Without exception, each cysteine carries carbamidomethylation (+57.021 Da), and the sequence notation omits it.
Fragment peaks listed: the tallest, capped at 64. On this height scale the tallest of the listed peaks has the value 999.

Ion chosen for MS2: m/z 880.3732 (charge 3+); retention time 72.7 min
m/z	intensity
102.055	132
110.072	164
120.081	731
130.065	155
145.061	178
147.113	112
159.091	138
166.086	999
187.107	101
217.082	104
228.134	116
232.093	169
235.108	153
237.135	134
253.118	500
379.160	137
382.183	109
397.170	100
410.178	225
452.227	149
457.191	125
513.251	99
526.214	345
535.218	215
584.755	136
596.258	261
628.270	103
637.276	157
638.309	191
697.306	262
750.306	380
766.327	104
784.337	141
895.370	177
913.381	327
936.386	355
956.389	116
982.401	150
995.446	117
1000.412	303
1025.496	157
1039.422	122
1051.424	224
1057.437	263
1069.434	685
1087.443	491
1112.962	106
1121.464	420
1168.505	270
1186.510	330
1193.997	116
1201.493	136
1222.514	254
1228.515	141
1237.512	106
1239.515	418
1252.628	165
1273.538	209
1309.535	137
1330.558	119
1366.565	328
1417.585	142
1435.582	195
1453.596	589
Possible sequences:
* GSAGHWTSESSVSGSTGQWHSESGSF	0.99
PTMs: none
Formula: C111H155N33O43
Monoisotopic mass: 2638.0957 Da
Mass error: +0.8 ppm
Share of listed intensity explained: 85%
Measured neutral mass: 2638.098 Da
Order taken from the database: G1-S2, A3-H5, G17-Q18, H20-S21, S23-G24
Peaks accounted for:
102.055	132	imm. E
110.072	164	imm. H
120.081	731	imm. F
130.065	155	?
145.061	178	b2
147.113	112	?
159.091	138	imm. W
166.086	999	y1
187.107	101	internal SV
217.082	104	internal SE
228.134	116	?
232.093	169	internal SGS
235.108	153	y2-H2O
237.135	134	?
253.118	500	y2
379.160	137	y4-H2O
382.183	109	a5
397.170	100	y4
410.178	225	b5
452.227	149	?
457.191	125	b9^2
513.251	99	?
526.214	345	y5
535.218	215	b11-H2O^2
584.755	136	b12-H2O^2
596.258	261	b6
628.270	103	b13-H2O^2
637.276	157	b13^2
638.309	191	?
697.306	262	b7
750.306	380	y7
766.327	104	b8-H2O
784.337	141	b8
895.370	177	b9-H2O
913.381	327	b9
936.386	355	y8
956.389	116	?
982.401	150	b10-H2O
995.446	117	?
1000.412	303	b10
1025.496	157	?
1039.422	122	?
1051.424	224	?
1057.437	263	?
1069.434	685	b11-H2O
1087.443	491	b11
1112.962	106	b22-H2O^2
1121.464	420	y10
1168.505	270	b12-H2O
1186.510	330	b12
1193.997	116	b24^2
1201.493	136	?
1222.514	254	y11
1228.515	141	b25-H2O^2
1237.512	106	b25^2
1239.515	418	y24-NH3^2
1252.628	165	?
1273.538	209	b13
1309.535	137	y12
1330.558	119	b14
1366.565	328	y13
1417.585	142	b15
1435.582	195	y14-H2O
1453.596	589	y14

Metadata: Sample organism: Homo sapiens. Tandem mass spectra were obtained by HCD.